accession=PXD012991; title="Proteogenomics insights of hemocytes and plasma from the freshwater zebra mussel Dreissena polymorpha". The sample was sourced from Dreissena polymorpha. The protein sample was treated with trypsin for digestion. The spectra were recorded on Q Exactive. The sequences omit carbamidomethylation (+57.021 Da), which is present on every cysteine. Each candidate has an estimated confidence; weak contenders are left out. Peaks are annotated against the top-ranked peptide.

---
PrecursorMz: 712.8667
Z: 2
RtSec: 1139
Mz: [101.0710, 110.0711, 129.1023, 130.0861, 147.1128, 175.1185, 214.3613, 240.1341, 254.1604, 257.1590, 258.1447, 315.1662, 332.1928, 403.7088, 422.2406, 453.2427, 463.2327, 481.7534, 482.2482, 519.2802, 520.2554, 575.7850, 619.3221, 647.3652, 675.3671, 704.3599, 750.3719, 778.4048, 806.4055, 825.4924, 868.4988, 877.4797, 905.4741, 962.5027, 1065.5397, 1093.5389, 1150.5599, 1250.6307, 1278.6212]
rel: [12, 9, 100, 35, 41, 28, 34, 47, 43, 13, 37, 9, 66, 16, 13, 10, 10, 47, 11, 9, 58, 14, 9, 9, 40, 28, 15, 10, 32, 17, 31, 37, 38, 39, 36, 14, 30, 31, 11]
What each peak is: 147.1128 y1, 332.1928 y3, 463.2327 y4, 520.2554 y5, 619.3221 y6, 750.3719 y7, 254.1604 b2, 519.2802 b4, 675.3671 b6, 806.4055 b7, 403.7088 b7++, 905.4741 b8, 453.2427 b8++, 962.5027 b9, 481.7534 b9++, 1093.5389 b10, 1150.5599 b11, 575.7850 b11++, 1278.6212 b12, 129.1023 y1-H2O, 130.0861 y1-NH3, 257.1590 y2-H2O, 258.1447 y2-NH3, 315.1662 y3-NH3, 877.4797 a8, 1065.5397 a10, 1250.6307 a12, 704.3599 precursor-NH3++, 101.0710 imm. Q, 110.0711 imm. H
Interpretation: PRHQGVMVGMGQK
Posterior probability: 0.99
Mods: none
Elemental formula: C59H101N21O16S2
Calculated mass: 1423.7177 Da
Mass error: +0.8 ppm
Intensity explained: 82%
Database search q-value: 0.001
Measured neutral mass: 1423.719 Da
Residues whose order the peaks leave open: P1-R2, H3-Q4, G5-V6